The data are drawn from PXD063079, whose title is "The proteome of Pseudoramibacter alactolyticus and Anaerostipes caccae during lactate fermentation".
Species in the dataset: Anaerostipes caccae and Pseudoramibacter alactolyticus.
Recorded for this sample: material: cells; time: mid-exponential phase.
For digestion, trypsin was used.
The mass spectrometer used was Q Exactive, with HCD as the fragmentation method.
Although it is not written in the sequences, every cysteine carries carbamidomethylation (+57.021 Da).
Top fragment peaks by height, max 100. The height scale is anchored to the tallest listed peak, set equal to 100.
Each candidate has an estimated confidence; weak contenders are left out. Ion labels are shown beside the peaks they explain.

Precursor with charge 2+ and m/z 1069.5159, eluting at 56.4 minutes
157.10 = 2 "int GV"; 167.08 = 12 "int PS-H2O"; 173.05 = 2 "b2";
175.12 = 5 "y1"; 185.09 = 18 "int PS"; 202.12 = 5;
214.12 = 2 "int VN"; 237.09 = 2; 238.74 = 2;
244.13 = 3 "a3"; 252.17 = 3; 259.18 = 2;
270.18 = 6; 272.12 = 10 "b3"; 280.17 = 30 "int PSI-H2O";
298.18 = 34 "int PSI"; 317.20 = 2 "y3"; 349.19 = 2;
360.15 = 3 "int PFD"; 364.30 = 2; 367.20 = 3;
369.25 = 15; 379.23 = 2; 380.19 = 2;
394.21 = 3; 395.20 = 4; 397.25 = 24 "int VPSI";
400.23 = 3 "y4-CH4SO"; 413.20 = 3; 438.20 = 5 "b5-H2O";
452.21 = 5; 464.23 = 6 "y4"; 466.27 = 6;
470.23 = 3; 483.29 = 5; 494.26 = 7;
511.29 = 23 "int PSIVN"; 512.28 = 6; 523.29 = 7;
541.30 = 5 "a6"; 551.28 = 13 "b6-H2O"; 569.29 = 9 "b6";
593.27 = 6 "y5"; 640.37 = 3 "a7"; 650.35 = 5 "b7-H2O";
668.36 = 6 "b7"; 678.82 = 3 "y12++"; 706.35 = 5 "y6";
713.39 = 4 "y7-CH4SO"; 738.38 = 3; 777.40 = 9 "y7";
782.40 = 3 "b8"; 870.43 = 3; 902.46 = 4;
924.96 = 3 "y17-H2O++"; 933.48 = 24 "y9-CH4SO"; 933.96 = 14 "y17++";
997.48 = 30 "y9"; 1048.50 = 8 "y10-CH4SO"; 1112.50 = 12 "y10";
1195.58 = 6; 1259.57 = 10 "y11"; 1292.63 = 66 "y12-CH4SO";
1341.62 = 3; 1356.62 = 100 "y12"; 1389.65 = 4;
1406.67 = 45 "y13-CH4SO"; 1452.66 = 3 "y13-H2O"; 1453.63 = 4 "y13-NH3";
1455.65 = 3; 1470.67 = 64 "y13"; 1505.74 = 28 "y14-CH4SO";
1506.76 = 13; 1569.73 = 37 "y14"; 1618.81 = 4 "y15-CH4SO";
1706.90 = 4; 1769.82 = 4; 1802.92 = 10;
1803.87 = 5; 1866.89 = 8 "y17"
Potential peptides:
  DGVPSIVNPFDGYALEM[Oxidation]AAR (prob. 0.99)
Mods: oxidation on M17
Monoisotopic mass: 2137.0150 Da
Precursor error: +1.0 ppm
Bonds covered: 14 of 19
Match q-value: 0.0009
Species: Pseudoramibacter alactolyticus
Order not fixed by the main ion series: D1-G2, P4-I6, G12-Y13